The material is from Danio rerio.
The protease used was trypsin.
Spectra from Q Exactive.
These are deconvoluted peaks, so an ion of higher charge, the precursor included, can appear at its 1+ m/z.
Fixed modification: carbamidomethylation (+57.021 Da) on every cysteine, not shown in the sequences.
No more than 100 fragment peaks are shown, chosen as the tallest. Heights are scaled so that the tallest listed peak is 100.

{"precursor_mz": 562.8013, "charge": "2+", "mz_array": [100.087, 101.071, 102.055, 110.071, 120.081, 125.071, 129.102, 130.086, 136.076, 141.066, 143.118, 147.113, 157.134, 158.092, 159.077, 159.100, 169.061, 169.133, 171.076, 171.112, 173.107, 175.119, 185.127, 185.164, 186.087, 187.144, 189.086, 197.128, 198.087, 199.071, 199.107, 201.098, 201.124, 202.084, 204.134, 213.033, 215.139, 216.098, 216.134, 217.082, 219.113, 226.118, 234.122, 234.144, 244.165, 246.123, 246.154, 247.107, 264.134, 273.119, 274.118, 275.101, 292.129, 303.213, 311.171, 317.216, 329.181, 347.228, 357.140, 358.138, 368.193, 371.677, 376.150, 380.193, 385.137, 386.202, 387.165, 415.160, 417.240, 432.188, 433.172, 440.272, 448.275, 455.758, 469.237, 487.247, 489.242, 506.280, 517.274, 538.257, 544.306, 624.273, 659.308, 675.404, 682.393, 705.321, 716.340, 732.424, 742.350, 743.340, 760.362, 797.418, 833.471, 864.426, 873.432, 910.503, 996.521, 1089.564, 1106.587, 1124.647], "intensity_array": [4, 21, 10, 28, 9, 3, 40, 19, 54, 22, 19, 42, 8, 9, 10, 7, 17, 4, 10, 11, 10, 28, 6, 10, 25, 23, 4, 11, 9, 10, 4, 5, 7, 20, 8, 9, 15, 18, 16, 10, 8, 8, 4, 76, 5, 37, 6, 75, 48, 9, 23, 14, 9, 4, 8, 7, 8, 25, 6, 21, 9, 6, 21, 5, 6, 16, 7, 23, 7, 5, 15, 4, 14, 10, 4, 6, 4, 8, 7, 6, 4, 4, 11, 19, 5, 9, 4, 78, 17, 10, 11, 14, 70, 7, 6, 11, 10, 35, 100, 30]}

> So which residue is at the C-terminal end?
Lysine, symbol K.

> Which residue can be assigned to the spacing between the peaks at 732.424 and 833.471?
A difference of 101.047 is observed; it matches threonine (T), residue mass 101.048.

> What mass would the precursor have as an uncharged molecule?
1123.588 Da, which is the difference m/z − 1.00728 multiplied by 2.

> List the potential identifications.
{"QYTGINTISK": "99%"}

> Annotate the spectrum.
732.424 -> y7, 234.144 -> y2, 833.471 -> y8, 136.076 -> Imm-Y, 264.134 -> a2, 147.113 -> y1, 129.102 -> y1-H2O, 347.228 -> y3, 274.118 -> b2-H2O, 101.071 -> a1, 376.150 -> b3-NH3, 675.404 -> y6, 130.086 -> y1-NH3, 386.202 -> internal TGIN, 216.134 -> y2-H2O, 433.172 -> b4-NH3, 448.275 -> y4, 275.101 -> b2-NH3, 659.308 -> b6-H2O, 760.362 -> b7-H2O, 292.129 -> b2, 311.171 -> internal INT-H2O, 329.181 -> internal INT, 417.240 -> y8^2+, 432.188 -> b4-H2O, 544.306 -> y5-H2O

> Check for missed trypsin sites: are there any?
There are none.

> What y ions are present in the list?
y1, y2, y3, y4, y6, y7 and y8.

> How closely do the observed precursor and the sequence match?
Against the calculated m/z of 562.8009, the error is +0.6 ppm.

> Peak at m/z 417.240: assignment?
mz=417.240; ion=y8^2+; description=the last 8 residues (TGINTISK), charge 2+